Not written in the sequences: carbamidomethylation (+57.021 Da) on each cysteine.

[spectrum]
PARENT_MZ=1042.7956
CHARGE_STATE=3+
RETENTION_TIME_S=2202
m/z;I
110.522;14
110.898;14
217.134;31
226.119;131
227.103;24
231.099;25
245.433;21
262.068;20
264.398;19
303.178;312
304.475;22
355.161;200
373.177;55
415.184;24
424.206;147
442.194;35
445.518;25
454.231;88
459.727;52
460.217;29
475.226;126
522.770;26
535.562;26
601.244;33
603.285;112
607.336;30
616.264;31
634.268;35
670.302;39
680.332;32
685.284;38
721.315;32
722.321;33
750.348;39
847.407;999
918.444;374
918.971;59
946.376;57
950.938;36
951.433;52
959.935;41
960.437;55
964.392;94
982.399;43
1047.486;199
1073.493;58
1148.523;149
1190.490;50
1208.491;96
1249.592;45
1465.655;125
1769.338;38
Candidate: SDIGSSSSSSSPEPQEVTDTTEAPFQGDQR
How sure: probable, 90%
PTMs: none
Molecular formula: C126H196N36O57
Theoretical neutral mass: 3125.3545 Da
Mass error: +3.3 ppm
Explained intensity: 84%
Bonds covered: 13 of 29
Source protein: Interferon regulatory factor 9 (IRF9, Q00978)
Organism: Homo sapiens
Measured neutral mass: 3125.365 Da
Order taken from the database: S1-S7, P12-E13, P14-V17, T18-D19, G27-D28, Q29-R30
Ion assignments: 226.119 (PQ internal), 227.103 (PE internal), 231.099 (TE internal), 303.178 (y_2+), 355.161 (b_4-H2O+), 424.206 (y_7++), 442.194 (b_5-H2O+), 454.231 (PQEV internal), 459.727 (y_8++), 475.226 (y_4+), 603.285 (y_5+), 616.264 (b_7-H2O+), 634.268 (b_7+), 670.302 (PQEVTD internal), 750.348 (y_6+), 847.407 (y_7+), 918.444 (y_8+), 950.938 (y_17-H2O++), 951.433 (y_17-NH3++), 959.935 (y_17++), 960.437 (y_17++ M+1), 964.392 (b_11-H2O+), 982.399 (b_11+), 1047.486 (y_9+), 1148.523 (y_10+), 1190.490 (b_13-H2O+), 1208.491 (b_13+), 1249.592 (y_11+), 1465.655 (y_13+)

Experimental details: Sampled organism(s): Homo sapiens. Peptide fragmentation: HCD.